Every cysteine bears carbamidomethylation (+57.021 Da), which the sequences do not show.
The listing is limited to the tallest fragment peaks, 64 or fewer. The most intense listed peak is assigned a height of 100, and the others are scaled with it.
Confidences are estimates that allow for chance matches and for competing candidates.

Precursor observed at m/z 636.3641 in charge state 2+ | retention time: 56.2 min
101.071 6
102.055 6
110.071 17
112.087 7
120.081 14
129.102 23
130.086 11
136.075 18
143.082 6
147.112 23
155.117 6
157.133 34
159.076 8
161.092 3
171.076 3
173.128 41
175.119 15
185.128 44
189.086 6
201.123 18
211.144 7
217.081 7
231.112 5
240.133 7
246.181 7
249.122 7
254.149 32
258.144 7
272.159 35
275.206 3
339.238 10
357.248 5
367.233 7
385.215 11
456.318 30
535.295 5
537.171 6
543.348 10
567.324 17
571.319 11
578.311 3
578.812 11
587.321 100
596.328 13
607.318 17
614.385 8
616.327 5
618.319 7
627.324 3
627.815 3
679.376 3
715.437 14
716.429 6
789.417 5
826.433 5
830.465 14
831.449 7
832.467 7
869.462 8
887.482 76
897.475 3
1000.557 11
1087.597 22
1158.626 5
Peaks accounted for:
147.112 → y1
246.181 → y2
456.318 → y4
543.348 → y5
614.385 → y6
715.437 → y7
830.465 → y8
887.482 → y9
1000.557 → y10
1087.597 → y11
1158.626 → y12
185.128 → b2
272.159 → b3
129.102 → y1-H2O
130.086 → y1-NH3
869.462 → y9-H2O
535.295 → y11-H2O²⁺
254.149 → b3-H2O
367.233 → b4-H2O
157.133 → a2
159.076 → int. AS
173.128 → int. SL-CO
189.086 → int. DT-CO
201.123 → int. SL
211.144 → int. PL
217.081 → int. DT
240.133 → int. SLG-H2O
258.144 → int. SLG
Likeliest peptide: LASLGDTASPLVK
Confidence in the match: confident, 99%
Elemental formula: C56H98N14O19 | Monoisotopic mass: 1270.7133 Da | Mass error: +0.3 ppm | Matched intensity: 58% | Bond coverage: 11 of 12 | From protein: Rho GTPase-activating protein 11A (ARHGAP11A, Q6P4F7) | Precursor neutral mass: 1270.714 Da

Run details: The sample analysed here came from Homo sapiens. Sample conditions: method: label-free. The proteins were cleaved with trypsin. Fragmentation by HCD.